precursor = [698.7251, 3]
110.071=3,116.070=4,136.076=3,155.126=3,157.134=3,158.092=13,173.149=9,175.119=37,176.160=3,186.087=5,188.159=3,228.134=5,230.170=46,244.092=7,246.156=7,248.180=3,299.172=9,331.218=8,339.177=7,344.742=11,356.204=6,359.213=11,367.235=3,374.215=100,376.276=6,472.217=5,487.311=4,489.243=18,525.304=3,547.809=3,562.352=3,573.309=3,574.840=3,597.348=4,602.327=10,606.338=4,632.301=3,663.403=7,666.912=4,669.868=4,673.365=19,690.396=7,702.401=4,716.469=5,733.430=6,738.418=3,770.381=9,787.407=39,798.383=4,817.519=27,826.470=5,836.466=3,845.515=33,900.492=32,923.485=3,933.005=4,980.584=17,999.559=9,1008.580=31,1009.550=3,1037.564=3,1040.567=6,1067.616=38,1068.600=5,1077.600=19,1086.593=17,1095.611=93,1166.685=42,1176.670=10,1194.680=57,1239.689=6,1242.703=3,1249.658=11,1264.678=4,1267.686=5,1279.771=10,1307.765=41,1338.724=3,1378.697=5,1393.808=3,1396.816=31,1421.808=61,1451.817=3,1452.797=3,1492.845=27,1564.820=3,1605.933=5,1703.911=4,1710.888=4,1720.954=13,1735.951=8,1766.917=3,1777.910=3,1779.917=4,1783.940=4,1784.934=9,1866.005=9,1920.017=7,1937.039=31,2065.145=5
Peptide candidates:
#1 [TMT6plex]-EK[TMT6plex]EYSVLNAIDQAR | very strong
PTMs: a TMT 6/10/11-plex tag on the N-terminus and a TMT 6/10/11-plex tag on K2
Matched intensity: 77%
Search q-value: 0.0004
What each peak is:
374.215: y3
1095.611: b5
1421.808: b8
1194.680: b6
230.170: tag ion
1166.685: a6
1307.765: b7
787.407: y7
1067.616: a5
175.119: y1
845.515: b3
900.492: y8
1008.580: b4
817.519: a3
1492.845: b9
673.365: y6
1077.600: b5-H2O
489.243: y4
1086.593: y10
980.584: a4
1720.954: b11
158.092: y1-NH3
359.213: b1
1249.658: y11
1176.670: b6-H2O
1279.771: a7
602.327: y5
770.381: y7-NH3
999.559: y9
299.172: int LNA
1735.951: y13
331.218: a1
244.092: int DQ
246.156: y2
356.204: y3-H2O
228.134: int LN
716.469: b2
1605.933: b10
472.217: y4-NH3
186.087: int NA
1378.697: y12
702.401: b8-H2O^2
487.311: int K[TMT6plex]E
738.418: b9-NH3^2
136.076: Imm-Y
1393.808: a8

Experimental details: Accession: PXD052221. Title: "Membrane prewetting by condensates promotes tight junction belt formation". The analysed material came from Canis lupus familiaris. Experimental condition: strain: MDCK-II. The protease used was trypsin. MS used: Orbitrap Fusion Lumos.